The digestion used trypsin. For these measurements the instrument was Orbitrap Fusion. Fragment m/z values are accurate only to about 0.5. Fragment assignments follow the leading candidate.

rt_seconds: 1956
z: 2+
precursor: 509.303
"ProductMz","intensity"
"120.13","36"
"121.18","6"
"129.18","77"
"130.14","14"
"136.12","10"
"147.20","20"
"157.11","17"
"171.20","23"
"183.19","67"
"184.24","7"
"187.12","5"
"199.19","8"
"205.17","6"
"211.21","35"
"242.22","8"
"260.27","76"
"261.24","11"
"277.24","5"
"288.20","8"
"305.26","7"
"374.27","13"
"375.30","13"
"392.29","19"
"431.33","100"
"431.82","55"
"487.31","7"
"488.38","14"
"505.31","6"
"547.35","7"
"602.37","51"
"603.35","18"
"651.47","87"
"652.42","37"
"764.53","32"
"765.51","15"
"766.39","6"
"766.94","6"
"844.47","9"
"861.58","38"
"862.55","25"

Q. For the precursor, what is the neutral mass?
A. Multiplying (m/z − 1.00728) by 2 gives a neutral mass of 1016.591 Da.

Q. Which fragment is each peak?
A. 147.20 -> y1 +K | 260.27 -> y2 +L | 375.30 -> y3 +D | 488.38 -> y4 +L | 651.47 -> y5 +Y | 764.53 -> y6 +I | 861.58 -> y7 +P | 431.33 -> y7(2+) | 157.11 -> b2 +GV | 242.22 -> y2-H2O | 844.47 -> y7-NH3 | 129.18 -> a2 | 136.12 -> imm. Y | 652.42 -> y5+i | 765.51 -> y6+i | 862.55 -> y7+i

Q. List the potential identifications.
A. {"GVPIYLDLK": "99%"}

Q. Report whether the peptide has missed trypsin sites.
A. None.